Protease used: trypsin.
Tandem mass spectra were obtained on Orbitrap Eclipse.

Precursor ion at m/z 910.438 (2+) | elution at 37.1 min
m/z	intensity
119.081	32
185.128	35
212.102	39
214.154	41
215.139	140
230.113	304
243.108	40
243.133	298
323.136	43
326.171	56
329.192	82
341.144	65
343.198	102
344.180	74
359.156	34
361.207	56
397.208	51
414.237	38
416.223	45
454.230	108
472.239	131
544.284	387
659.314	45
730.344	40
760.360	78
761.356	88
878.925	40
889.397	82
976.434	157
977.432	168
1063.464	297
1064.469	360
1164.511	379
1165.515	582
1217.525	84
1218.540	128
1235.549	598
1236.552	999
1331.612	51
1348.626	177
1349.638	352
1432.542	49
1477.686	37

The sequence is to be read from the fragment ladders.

A precursor at m/z 910.438 with charge 2+ means a neutral mass of 1818.861 Da.

With water plus a proton (19.018) as the starting point, the y ladder from the C-terminus reads:
y? 329.192: +310.174 = residues not identified by this step
y? 416.223: +87.031 = S
y? 544.284: +128.061 = maybe Q, or A + G; order not shown
y? 659.314: +115.030 = D
y? 760.360: +101.046 = T
y? 889.397: +129.037 = E
y? 976.434: +87.037 = S
y? 1063.464: +87.030 = S
y? 1164.511: +101.047 = T
y? 1235.549: +71.038 = A
y? 1348.626: +113.077 = L/I
Spacing between the final y ion and MH+: 471.24 = residues not identified by this step

Start at 1.007 (a proton) and follow the b series from the N-terminus:
b2 243.133: +242.126 = maybe E + L/I, or K + N; order not shown
b3 344.180: +101.047 = T
b4 472.239: +128.059 = Q

Together the steps give [242.126 Da]TQLATSSETD[128.061 Da]S[310.174 Da], with each open stretch written as its mass. Read L as L or I.

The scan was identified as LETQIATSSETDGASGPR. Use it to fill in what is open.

242.126 = LE (calculated 242.127)
128.061 = GA (calculated 128.059)
310.174 = GPR (calculated 310.175)
The whole peptide comes to 1818.860 Da, against 1818.861 measured.

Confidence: near certain
What each peak is: 185.128 is int(IA); 212.102 is int(TQ-18); 215.139 is a2; 230.113 is int(TQ); 243.133 is b2; 326.171 is b3-18; 329.192 is y3; 341.144 is int(ETQ-18); 343.198 is int(TQI); 344.180 is b3; 359.156 is int(ETQ); 416.223 is y4; 454.230 is b4-18; 472.239 is b4; 544.284 is y6; 659.314 is y7; 730.344 is y15-17^2; 760.360 is y8; 889.397 is y9; 976.434 is y10; 977.432 is y10 M+1; 1063.464 is y11; 1064.469 is y11 M+1; 1164.511 is y12; 1217.525 is y13-18; 1218.540 is y13-17; 1235.549 is y13; 1331.612 is y14-17; 1348.626 is y14